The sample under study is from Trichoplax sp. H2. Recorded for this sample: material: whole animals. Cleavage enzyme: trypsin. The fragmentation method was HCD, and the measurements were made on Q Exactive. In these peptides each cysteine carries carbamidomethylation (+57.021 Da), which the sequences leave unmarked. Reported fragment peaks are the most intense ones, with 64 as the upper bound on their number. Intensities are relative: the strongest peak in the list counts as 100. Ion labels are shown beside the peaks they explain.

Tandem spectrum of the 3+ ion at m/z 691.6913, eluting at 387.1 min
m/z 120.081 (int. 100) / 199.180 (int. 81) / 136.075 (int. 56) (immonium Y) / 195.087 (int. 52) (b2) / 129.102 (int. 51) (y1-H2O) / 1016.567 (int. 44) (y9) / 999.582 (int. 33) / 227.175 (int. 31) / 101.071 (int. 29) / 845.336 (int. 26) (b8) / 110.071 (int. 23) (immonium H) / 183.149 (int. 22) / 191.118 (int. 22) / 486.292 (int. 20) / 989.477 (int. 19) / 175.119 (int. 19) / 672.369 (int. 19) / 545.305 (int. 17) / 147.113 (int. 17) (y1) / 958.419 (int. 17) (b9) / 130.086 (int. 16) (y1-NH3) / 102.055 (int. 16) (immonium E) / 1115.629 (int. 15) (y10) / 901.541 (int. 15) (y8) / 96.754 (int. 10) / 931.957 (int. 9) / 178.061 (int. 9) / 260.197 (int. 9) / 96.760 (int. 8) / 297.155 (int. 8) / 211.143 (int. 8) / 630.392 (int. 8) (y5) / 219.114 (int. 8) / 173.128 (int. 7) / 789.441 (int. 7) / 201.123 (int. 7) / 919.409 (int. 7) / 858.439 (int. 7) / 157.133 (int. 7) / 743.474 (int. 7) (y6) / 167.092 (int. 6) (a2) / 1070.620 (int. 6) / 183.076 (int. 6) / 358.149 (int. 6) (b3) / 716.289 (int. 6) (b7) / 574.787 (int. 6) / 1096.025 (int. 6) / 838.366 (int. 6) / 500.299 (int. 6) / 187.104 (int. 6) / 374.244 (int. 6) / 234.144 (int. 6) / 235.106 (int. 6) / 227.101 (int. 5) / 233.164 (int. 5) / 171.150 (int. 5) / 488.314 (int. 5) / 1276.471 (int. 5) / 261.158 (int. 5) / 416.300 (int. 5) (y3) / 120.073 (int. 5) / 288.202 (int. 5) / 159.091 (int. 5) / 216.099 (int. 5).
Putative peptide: GHYTEGAELVDSALDVIRK [0.99]
Modified residues: none
Molecular formula: C90H145N25O31
Intensity explained: 38%
Cleavages seen: 11 of 18
From protein: Tubulin beta chain (TRIADDRAFT_22309, B3RS67)